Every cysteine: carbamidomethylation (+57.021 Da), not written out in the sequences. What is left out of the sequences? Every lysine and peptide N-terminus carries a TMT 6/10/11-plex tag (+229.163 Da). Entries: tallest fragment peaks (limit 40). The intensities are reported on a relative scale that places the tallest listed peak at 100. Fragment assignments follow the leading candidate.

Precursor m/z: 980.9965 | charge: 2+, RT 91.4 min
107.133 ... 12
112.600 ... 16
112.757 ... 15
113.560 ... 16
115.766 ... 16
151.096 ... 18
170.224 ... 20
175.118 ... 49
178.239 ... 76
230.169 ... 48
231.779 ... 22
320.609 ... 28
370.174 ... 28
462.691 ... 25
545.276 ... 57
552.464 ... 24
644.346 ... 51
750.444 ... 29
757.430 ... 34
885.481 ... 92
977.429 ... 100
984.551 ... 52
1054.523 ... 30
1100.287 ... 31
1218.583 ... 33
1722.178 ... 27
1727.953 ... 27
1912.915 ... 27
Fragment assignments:
977.429 y9
885.481 b6
545.276 b3
984.551 b7
644.346 b4
175.118 y1
230.169 intact tag
757.430 b5
370.174 y3-NH3
Sequence: GEEVLQVPMSSTSPDR
Estimated probability: 90%
PTMs: only the fixed ones; Monoisotopic mass: 1959.9774 Da; Matched intensity: 51%; Bond coverage: 6 of 15; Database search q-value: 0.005; Source protein: Ig-like domain-containing protein (A1BG, A0ABI8APP3); Residues: 250-265; Species: Felis catus; Measured neutral mass: 1959.978 Da; Order not fixed by the main ion series: G1-E3, P8-D15

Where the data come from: Organism of origin: Felis catus. Recorded for this sample: material: kidney cortex. Digestion was done with trypsin. Instrument for these spectra: Orbitrap Fusion Lumos.